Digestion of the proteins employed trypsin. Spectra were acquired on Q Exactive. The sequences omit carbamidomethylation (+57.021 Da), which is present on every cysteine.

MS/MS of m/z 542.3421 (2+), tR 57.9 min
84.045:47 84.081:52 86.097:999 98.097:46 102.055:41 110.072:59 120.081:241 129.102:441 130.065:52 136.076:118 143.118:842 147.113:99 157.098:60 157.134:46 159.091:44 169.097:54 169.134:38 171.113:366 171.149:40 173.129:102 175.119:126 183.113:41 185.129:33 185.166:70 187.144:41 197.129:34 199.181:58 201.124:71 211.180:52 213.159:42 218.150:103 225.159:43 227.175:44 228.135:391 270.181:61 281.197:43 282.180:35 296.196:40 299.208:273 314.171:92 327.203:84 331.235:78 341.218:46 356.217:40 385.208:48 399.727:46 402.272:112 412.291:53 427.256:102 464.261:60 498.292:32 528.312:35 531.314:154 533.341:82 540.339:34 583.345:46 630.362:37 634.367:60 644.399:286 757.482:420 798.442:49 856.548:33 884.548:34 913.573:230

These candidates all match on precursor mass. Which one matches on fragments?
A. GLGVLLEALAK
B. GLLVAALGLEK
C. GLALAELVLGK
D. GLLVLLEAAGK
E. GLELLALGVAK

The peptide is GLGVLLEALAK (A).

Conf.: 0.99
Interpreted peaks:
- 86.097: immonium L/I
- 143.118: a2
- 129.102: y1-H2O
- 757.482: y7
- 228.135: b3
- 171.113: b2
- 644.399: y6
- 299.208: a4
- 913.573: y9
- 531.314: y5
- 402.272: y4
- 218.150: y2
- 427.256: int(LLEA)
- 147.113: y1
- 314.171: int(LEA)
- 327.203: b4
- 533.341: parent-H2O 2+
- 331.235: y3
- 201.124: y2-NH3
- 185.166: int(VL-CO)
- 270.181: int(LGV)
- 157.098: int(GV)
- 199.181: int(LL-CO)
- 84.081: immonium K-NH3
- 385.208: int(EALA)
- 84.045: immonium E-H2O
- 157.134: int(AL-CO)
- 227.175: int(LL)
- 213.159: int(VL)
- 102.055: immonium E
- 356.217: int(LLE)
- 185.129: int(AL)
- 856.548: y8